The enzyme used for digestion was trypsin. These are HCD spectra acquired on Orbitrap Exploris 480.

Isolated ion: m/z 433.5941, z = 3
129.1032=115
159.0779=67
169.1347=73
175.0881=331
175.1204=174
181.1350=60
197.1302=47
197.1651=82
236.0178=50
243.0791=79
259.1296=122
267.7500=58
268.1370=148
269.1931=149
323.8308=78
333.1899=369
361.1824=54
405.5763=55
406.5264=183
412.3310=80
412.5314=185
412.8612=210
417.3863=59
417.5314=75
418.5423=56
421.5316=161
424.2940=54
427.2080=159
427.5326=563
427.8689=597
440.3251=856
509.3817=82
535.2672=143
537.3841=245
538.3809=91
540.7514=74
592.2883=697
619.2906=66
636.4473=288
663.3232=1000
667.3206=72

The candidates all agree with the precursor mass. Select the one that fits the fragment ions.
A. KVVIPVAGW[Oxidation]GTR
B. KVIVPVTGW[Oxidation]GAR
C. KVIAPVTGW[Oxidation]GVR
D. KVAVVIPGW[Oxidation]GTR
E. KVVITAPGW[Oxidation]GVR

Pick A, KVVIPVAGW[Oxidation]GTR. The b and y ions that match come to 10 for A, 6 for B, 1 for C, 5 for D and 2 for E.

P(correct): 0.90
Peak annotations: 175.1204 = y1 | 333.1899 = y3 | 535.2672 = y4 | 268.1370 = y4^2 | 592.2883 = y5 | 663.3232 = y6 | 440.3251 = b4 | 537.3841 = b5 | 269.1931 = b5^2 | 636.4473 = b6 | 259.1296 = y4-H2O^2 | 412.3310 = a4 | 509.3817 = a5 | 159.0779 = GT internal | 169.1347 = PV-CO internal | 197.1302 = PV internal